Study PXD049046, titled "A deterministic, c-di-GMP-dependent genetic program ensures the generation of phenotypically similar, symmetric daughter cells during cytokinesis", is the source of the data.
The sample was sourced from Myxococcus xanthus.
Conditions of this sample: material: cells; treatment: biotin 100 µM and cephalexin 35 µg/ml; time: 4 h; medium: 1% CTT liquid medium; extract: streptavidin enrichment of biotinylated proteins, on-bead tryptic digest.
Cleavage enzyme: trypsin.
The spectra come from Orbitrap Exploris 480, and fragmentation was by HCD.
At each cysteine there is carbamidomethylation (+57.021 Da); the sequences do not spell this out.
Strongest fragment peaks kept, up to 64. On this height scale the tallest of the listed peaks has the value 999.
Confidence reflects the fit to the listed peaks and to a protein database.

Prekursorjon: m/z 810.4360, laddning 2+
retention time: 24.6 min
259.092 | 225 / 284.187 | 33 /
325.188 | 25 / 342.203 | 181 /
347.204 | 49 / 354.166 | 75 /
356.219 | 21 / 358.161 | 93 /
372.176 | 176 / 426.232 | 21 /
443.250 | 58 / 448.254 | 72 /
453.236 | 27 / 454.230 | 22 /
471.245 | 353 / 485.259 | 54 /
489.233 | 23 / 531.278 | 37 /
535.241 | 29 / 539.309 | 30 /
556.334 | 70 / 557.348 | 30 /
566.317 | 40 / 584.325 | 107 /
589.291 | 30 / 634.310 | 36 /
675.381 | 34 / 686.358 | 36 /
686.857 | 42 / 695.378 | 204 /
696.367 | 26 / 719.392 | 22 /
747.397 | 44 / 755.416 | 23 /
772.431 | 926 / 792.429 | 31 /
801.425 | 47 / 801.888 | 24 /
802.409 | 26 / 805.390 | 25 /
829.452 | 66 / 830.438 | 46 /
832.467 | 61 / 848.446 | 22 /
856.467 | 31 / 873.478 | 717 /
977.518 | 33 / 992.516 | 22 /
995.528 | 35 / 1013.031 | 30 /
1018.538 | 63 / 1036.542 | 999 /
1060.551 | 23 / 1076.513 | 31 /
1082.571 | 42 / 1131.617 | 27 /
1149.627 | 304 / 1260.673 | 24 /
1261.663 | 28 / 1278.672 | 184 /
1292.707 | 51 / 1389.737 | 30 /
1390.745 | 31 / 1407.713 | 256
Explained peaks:
| m/z | ion |
|---|---|
| 259.092 | internal-EE |
| 325.188 | internal-PNL |
| 342.203 | b3 |
| 347.204 | y3 |
| 354.166 | internal-EEL-H2O |
| 358.161 | internal-VEE |
| 372.176 | internal-EEL |
| 426.232 | internal-TPNL |
| 443.250 | a4 |
| 448.254 | y4 |
| 453.236 | b4-H2O |
| 471.245 | b4 |
| 535.241 | internal-EELY |
| 556.334 | a5 |
| 566.317 | b5-H2O |
| 584.325 | b5 |
| 675.381 | y6 |
| 747.397 | b6 |
| 772.431 | y7 |
| 801.425 | precursor-H2O^2 |
| 830.438 | b7-H2O |
| 848.446 | b7 |
| 873.478 | y8 |
| 1018.538 | y9-H2O |
| 1036.542 | y9 |
| 1131.617 | y10-H2O |
| 1149.627 | y10 |
| 1260.673 | y11-H2O |
| 1278.672 | y11 |
| 1407.713 | y12 |
Peptide call: LVEELYTPNLTATR
Est. probability: 99%
PTMs: none; Elemental formula: C72H118N18O24; Calculated mass: 1618.8566 Da; Error: +0.5 ppm; Matched intensity: 80%; Bond coverage: 9 of 13; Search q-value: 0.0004; Neutral mass: 1618.857 Da; Cleavage: one end was not made by the enzyme; Order not fixed by the main ion series: L1-V2, N9-L10, A12-R14